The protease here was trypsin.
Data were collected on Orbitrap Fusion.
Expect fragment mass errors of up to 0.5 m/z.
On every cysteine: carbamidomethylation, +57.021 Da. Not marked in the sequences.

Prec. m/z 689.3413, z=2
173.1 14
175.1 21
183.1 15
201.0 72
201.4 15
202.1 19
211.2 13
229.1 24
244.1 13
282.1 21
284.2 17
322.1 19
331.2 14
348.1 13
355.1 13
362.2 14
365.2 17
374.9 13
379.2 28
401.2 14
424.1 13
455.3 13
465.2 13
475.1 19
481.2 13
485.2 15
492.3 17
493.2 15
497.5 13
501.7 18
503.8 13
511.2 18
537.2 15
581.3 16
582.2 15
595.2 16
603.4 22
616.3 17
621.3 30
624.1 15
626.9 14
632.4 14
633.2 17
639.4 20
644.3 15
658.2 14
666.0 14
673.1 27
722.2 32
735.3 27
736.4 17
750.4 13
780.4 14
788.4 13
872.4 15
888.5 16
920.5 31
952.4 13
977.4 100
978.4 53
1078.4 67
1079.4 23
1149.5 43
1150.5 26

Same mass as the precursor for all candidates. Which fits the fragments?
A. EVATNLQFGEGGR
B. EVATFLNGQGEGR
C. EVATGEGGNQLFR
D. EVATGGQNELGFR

D fits best. For the b and y ions, the match counts are 8 for A, 7 for B, 9 for C and 12 for D.

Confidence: 0.99
Annotated peaks:
| m/z | ion |
|---|---|
| 175.1 | y1+ |
| 201.0 | a2+ |
| 211.2 | b2-H2O+ |
| 229.1 | b2+ |
| 282.1 | b3-H2O+ |
| 322.1 | y2+ |
| 362.2 | y3-NH3+ |
| 379.2 | y3+ |
| 401.2 | b4+ |
| 492.3 | y4+ |
| 621.3 | y5+ |
| 735.3 | y6+ |
| 736.4 | y6+ 13C |
| 920.5 | y8+ |
| 977.4 | y9+ |
| 978.4 | y9+ 13C |
| 1078.4 | y10+ |
| 1079.4 | y10+ 13C |
| 1149.5 | y11+ |
| 1150.5 | y11+ 13C |